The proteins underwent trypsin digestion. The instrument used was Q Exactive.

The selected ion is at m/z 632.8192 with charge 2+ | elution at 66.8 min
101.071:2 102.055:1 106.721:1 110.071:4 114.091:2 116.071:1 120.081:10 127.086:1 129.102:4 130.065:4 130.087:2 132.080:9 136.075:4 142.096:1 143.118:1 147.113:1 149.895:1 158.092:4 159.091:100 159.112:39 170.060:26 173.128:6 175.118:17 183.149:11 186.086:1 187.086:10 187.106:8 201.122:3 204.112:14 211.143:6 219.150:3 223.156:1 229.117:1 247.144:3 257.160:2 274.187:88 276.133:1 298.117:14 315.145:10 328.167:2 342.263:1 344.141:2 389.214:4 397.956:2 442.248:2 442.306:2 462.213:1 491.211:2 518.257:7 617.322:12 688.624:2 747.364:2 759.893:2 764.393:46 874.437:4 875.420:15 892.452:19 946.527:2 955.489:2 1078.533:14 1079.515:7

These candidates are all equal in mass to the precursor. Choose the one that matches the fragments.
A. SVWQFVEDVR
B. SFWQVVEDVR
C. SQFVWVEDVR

A, sequence SVWQFVEDVR.

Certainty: confident, 99%
Annotated peaks:
175.118	y1
274.187	y2
389.214	y3
518.257	y4
617.322	y5
764.393	y6
892.452	y7
1078.533	y8
187.106	b2
158.092	y1-NH3
257.160	y2-NH3
747.364	y6-NH3
874.437	y7-H2O
875.420	y7-NH3
159.112	a2
201.122	VE-CO internal
219.150	FV-CO internal
229.117	VE internal
247.144	FV internal
276.133	QF internal
315.145	WQ internal
462.213	WQF internal
491.211	FVED internal
101.071	imm(Q)
102.055	imm(E)
120.081	imm(F)
159.091	imm(W)